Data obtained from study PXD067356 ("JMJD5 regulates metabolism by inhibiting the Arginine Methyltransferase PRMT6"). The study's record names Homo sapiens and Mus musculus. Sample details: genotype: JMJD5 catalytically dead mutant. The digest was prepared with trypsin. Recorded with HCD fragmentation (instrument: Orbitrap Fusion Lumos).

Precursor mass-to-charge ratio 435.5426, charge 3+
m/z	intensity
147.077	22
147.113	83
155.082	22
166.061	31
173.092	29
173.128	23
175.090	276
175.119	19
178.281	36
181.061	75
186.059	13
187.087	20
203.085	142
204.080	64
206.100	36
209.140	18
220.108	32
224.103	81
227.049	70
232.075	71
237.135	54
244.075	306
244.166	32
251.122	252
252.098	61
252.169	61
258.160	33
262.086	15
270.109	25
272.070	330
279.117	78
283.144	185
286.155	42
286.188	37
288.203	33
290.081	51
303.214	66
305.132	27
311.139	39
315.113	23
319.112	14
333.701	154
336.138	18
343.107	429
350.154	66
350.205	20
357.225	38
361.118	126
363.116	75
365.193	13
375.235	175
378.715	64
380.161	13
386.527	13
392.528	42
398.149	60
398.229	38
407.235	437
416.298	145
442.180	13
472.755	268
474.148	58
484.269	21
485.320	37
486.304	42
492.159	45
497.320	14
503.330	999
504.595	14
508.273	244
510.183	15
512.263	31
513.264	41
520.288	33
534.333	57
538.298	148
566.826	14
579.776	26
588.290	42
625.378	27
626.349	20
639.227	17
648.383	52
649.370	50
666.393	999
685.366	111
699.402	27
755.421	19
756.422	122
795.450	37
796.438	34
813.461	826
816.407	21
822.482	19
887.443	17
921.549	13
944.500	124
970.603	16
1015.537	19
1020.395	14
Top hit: EC(cam)AMFYSIRK
Posterior probability: 0.99
Calculated mass: 1303.6053 Da; Intensity explained: 76%; Bond coverage: 9 of 9; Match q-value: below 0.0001; Precursor neutral mass: 1303.606 Da; Order not shown by the fragments: none
Labelled peaks: y1 (147.113); int(AM-CO) (175.090); int(AM) (203.085); int(C(cam)A-CO) (204.080); int(C(cam)A) (232.075); int(MF-CO) (251.122); y4²⁺ (252.169); a2 (262.086); b2-H2O (272.070); int(MF) (279.117); int(FY-CO) (283.144); y2-NH3 (286.188); b2 (290.081); y2 (303.214); int(FY) (311.139); y5²⁺ (333.701); b3-H2O (343.107); int(AMF) (350.154); int(SIR) (357.225); b3 (361.118); int(C(cam)AM) (363.116); y9³⁺ (392.528); y6-H2O²⁺ (398.229); y6²⁺ (407.235); y3 (416.298); int(MFY) (442.180); y7²⁺ (472.755); b4-H2O (474.148); y4-H2O (485.320); y4-NH3 (486.304); b4 (492.159); y4 (503.330); y8²⁺ (508.273); int(C(cam)AMF) (510.183); int(YSIR) (520.288); y9-NH3²⁺ (579.776); y9²⁺ (588.290); b5 (639.227); y5-H2O (648.383); y5-NH3 (649.370); y5 (666.393); y6-H2O (795.450); y6-NH3 (796.438); y6 (813.461); y7 (944.500); y8 (1015.537)